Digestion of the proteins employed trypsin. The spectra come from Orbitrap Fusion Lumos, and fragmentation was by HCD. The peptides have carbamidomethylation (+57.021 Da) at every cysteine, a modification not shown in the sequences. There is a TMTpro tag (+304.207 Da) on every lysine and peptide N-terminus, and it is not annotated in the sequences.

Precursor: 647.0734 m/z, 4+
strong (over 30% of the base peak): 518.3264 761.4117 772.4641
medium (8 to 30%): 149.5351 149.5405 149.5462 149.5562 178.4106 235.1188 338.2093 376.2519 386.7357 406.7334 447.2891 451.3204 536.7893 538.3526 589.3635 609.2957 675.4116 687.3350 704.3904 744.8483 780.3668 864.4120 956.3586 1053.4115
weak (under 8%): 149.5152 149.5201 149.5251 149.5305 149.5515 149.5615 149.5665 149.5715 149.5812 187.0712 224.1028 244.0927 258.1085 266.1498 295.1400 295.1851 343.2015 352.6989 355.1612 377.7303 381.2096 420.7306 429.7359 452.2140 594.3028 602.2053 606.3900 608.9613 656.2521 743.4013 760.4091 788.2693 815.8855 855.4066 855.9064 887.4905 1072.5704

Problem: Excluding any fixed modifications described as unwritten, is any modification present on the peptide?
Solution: None.

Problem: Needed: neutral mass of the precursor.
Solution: 2584.264 Da, the result of (m/z minus 1.00728) times 4.

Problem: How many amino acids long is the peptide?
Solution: Residue count: 21.

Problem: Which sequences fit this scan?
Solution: AAAADGPPAADGEDGQDPHSK
Chance of being right: 0.99

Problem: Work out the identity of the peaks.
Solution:
  761.4117 b6
  772.4641 y4
  518.3264 b3
  538.3526 y2
  386.7357 y4++
  704.3904 b5
  589.3635 b4
  864.4120 y14++
  447.2891 b2
  687.3350 y10++
  744.8483 y11++
  780.3668 y12++
  376.2519 b1
  609.2957 y15+++ iso1
  235.1188 PH internal
  451.3204 y1
  536.7893 y7++
  338.2093 y3++
  675.4116 y3
  608.9613 y15+++
  815.8855 y13++
  377.7303 y4-H2O++
  355.1612 PAAD internal
  187.0712 AD internal
  887.4905 y5
  594.3028 y8++
  743.4013 b6-H2O
  1072.5704 y7
  244.0927 QD internal
  266.1498 PPA internal
  855.9064 y14-NH3++
  452.2140 PPAAD internal
  258.1085 AAD internal
  855.4066 y14-H2O++